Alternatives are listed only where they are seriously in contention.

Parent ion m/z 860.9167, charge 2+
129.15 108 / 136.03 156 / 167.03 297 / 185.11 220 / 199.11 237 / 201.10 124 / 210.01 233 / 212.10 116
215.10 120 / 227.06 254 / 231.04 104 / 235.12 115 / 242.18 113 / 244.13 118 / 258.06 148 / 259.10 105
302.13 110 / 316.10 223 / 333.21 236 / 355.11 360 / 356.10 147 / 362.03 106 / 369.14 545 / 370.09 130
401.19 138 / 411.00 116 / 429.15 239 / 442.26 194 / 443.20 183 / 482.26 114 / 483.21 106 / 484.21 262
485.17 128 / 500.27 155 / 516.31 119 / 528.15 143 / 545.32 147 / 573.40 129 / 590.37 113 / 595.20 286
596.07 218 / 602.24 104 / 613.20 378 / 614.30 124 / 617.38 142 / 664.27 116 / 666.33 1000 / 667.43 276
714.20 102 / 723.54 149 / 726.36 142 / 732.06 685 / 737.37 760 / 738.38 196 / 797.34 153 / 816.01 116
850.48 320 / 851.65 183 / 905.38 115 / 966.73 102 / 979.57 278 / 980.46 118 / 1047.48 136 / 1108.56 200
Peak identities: 185.11 is y1 +R[+10.0083] | 369.14 is y3 +PS | 482.26 is y4 +L | 666.33 is y6 +PS | 737.37 is y7 +A | 850.48 is y8 +I | 979.57 is y9 +E | 1108.56 is y10 +E | 732.06 is y13^2 +PEQ | 259.10 is b2 +EE | 356.10 is b3 +P | 485.17 is b4 +E | 613.20 is b5 +Q | 167.03 is y1-H2O | 595.20 is b5-H2O | 231.04 is a2 | 714.20 is a6 | 370.09 is y3 M+1 | 614.30 is b5 M+1 | 667.43 is y6 M+1 | 738.38 is y7 M+1 | 851.65 is y8 M+1 | 980.46 is y9 M+1
Peptide call: EEPEQEEIAPSLPSR[+10.0083]
How sure: confident
Mods: a heavy SILAC label on R15; Chemical formula: C66[13C]6H115N15[15N]4O29; Calculated mass: 1719.8191 Da; Precursor error: -0.1 ppm; Matched intensity: 51%; Cleavages seen: 11 of 14; Protein match: Actin-binding protein (ABP1, P15891); Position in protein: 465-479; Species: Saccharomyces cerevisiae; Precursor neutral mass: 1719.819 Da

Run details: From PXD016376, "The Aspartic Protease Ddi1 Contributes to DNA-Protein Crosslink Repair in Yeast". The sample was obtained from Saccharomyces cerevisiae. Experimental condition: material: chromatin fraction. Digestion of the proteins employed trypsin. Acquisition details: instrument Orbitrap Fusion, fragmentation HCD. The fragment scans are low resolution (about ±0.5 m/z).